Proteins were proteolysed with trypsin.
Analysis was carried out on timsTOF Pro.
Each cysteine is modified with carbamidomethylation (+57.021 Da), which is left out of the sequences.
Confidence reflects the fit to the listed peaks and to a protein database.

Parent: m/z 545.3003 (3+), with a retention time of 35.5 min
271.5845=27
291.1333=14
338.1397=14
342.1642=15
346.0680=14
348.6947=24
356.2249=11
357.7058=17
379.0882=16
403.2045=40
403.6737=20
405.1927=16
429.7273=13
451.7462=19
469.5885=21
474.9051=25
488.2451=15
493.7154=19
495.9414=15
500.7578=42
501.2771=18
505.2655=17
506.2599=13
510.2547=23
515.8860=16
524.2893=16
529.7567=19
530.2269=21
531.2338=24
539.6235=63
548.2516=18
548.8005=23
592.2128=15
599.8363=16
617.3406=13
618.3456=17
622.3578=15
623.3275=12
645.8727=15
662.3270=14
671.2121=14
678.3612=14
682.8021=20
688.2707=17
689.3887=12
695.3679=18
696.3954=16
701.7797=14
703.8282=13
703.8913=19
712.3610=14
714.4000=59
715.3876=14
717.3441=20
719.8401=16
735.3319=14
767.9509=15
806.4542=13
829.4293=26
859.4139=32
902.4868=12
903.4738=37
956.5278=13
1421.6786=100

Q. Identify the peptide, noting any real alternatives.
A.
  QVAHEIKNPLTPMR | very strong

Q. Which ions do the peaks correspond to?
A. precursor-NH3³⁺ (539.6235), y6 (714.4000), b9-NH3²⁺ (500.7578), y3 (403.2045), b8-NH3 (903.4738), y6-H2O²⁺ (348.6947), y12³⁺ (469.5885), b8-H2O²⁺ (451.7462), y12²⁺ (703.8913), b5-NH3 (548.2516), y12-NH3²⁺ (695.3679), y6²⁺ (357.7058), y10²⁺ (599.8363), y6-H2O (696.3954), b6 (678.3612), y8 (956.5278), y5 (617.3406), b7 (806.4542), b8-H2O (902.4868)